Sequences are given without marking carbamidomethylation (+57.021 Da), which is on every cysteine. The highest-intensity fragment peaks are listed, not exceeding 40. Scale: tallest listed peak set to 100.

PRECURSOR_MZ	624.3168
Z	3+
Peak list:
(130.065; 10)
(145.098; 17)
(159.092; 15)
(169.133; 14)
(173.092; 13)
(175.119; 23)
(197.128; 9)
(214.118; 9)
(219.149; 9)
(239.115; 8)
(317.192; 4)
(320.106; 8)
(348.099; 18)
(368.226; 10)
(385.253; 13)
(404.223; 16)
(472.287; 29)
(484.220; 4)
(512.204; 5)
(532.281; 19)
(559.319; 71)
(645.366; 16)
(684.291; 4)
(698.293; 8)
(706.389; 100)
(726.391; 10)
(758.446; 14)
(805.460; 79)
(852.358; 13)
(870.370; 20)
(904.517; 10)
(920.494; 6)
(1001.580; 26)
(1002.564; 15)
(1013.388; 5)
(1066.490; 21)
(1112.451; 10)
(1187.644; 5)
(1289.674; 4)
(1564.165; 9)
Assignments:
  175.119 y1
  385.253 y3
  472.287 y4
  559.319 y5
  706.389 y6
  805.460 y7
  904.517 y8
  1001.580 y9
  1187.644 y10
  173.092 b2
  684.291 b7
  870.370 b8
  484.220 b9 2+
  1066.490 b10
  368.226 y3-NH3
  852.358 b8-H2O
  145.098 a2
  169.133 int. PV-CO
  197.128 int. PV
  239.115 int. TH
  159.092 imm(W)
Ranked matches:
  ATGN[+0.9840]THTWPVVFSSPIR - 90%
Mods: deamidation on N4; Precursor error: -4.7 ppm; Cleavages seen: 10 of 16; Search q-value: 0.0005; Stretches of unproven order: A1-T2, G3-T7, P15-I16

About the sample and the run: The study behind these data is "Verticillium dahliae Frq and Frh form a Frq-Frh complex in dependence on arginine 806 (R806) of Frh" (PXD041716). The biological material was derived from Verticillium dahliae JR2. Digestion: trypsin. The experiment used Q Exactive HF as its mass spectrometer. Charge deconvolution was applied to those fragments whose charge was readable.